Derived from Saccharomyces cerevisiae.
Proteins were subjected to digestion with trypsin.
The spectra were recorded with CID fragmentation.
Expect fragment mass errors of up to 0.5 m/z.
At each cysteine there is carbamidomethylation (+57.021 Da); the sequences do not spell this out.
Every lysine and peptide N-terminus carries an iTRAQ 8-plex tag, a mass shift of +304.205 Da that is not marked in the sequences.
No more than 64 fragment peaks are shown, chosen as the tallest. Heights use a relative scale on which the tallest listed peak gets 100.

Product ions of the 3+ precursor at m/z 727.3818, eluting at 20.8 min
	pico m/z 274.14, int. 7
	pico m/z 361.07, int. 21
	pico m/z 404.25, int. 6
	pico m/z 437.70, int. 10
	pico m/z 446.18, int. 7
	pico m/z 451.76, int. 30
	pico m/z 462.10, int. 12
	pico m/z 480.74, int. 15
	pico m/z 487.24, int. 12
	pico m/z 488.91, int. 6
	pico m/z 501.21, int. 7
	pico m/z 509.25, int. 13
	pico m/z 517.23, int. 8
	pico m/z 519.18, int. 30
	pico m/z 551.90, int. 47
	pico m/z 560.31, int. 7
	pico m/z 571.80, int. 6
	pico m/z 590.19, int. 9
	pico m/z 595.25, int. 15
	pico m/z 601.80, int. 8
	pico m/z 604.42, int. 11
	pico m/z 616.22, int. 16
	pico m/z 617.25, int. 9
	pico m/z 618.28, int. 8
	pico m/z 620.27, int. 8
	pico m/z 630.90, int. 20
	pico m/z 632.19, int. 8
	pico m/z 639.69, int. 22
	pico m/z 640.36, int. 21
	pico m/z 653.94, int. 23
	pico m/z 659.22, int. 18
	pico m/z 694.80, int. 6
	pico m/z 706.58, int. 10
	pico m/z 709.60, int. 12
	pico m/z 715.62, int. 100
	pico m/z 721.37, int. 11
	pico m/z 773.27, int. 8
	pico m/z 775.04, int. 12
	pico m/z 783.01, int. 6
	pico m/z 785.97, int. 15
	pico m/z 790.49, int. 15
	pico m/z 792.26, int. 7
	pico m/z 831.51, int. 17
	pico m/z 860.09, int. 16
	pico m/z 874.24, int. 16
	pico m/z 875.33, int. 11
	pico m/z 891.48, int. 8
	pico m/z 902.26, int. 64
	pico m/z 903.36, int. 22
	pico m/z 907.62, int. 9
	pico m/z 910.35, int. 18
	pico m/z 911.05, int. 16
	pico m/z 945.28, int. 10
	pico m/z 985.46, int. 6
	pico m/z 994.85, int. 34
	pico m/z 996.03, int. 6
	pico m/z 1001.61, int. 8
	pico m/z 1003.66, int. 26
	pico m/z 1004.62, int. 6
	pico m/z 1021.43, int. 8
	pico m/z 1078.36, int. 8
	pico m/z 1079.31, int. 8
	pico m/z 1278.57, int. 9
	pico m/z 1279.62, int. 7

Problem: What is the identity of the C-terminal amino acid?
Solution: The residue is arginine (R).

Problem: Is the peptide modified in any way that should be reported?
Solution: No, there is none to report.

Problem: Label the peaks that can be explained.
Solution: 274.14 (y2); 361.07 (y3); 462.10 (y4); 519.18 (y5); 632.19 (y6); 792.26 (y7); 1021.43 (y9); 1078.36 (y10); 590.19 (y11^2); 783.01 (y16^2); 404.25 (b1); 517.23 (b2); 616.22 (b3); 715.62 (b4); 1001.61 (b8); 551.90 (b9^2); 694.80 (b12^2); 775.04 (b13^2); 831.51 (b14^2); 860.09 (b15^2); 910.35 (b16^2); 1003.66 (b18^2); 721.37 (p-H2O^3)

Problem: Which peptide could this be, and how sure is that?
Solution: VIVVGGGDTGNDCLGTSVR - confident

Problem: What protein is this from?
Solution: Glutamate synthase [NADH] (GLT1, Q12680), residues 1924 to 1942.

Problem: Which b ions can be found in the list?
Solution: b1, b2, b3, b4, b8, b9, b12, b13, b14, b15, b16 and b18.